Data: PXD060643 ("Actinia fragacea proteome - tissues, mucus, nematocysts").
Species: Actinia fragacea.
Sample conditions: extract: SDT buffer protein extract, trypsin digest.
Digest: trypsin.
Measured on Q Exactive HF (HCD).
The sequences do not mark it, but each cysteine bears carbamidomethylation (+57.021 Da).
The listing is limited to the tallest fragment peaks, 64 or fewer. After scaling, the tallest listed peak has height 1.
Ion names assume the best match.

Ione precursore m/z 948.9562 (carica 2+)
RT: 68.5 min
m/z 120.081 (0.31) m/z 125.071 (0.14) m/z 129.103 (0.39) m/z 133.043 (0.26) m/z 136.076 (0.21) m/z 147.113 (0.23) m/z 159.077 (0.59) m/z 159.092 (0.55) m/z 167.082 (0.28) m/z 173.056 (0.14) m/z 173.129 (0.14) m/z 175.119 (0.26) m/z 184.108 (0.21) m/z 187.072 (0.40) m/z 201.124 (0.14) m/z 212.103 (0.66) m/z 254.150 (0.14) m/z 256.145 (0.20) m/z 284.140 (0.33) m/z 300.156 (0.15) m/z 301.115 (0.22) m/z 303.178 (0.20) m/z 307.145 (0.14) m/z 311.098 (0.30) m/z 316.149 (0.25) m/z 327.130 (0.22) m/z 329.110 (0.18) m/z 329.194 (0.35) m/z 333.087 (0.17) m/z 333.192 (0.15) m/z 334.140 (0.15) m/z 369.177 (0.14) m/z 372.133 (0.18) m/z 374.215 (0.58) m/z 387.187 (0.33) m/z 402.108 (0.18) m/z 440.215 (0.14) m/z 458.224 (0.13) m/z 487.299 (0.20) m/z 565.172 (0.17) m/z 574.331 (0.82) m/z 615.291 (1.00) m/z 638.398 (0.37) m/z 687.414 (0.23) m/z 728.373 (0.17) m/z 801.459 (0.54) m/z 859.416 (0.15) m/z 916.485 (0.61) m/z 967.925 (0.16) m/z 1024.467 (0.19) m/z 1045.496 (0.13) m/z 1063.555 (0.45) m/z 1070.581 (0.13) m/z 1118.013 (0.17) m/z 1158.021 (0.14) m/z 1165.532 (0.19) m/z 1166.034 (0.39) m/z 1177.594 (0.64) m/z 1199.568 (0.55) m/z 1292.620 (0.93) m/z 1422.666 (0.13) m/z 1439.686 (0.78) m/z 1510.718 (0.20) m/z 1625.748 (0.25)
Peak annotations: [(120.08, "F immonium"), (159.08, "b2"), (173.13, "int(SI-28)"), (175.12, "y1"), (187.07, "int(DA)"), (201.12, "int(SI)"), (254.15, "b3-18"), (300.16, "int(IDA)"), (303.18, "y2"), (316.15, "int(SID)"), (334.14, "int(DAF)"), (369.18, "b4-18"), (374.22, "y3"), (387.19, "b4"), (440.22, "b5-18"), (458.22, "b5"), (487.30, "y4"), (574.33, "y5"), (687.41, "y6"), (801.46, "y7"), (916.49, "y8"), (1063.56, "y9"), (1177.59, "y10"), (1292.62, "y11"), (1422.67, "y12-17"), (1439.69, "y12"), (1510.72, "y13"), (1625.75, "y14")]
Assignment: ASIDAFDNFDNISLAQR
ID confidence: near certain, 99%
Molecular formula: C82H125N23O29; Calculated monoisotopic mass: 1895.9014 Da; Cleavages seen: 15 of 16; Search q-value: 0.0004; Neutral mass: 1895.898 Da; Residues whose order the peaks leave open: A1-S2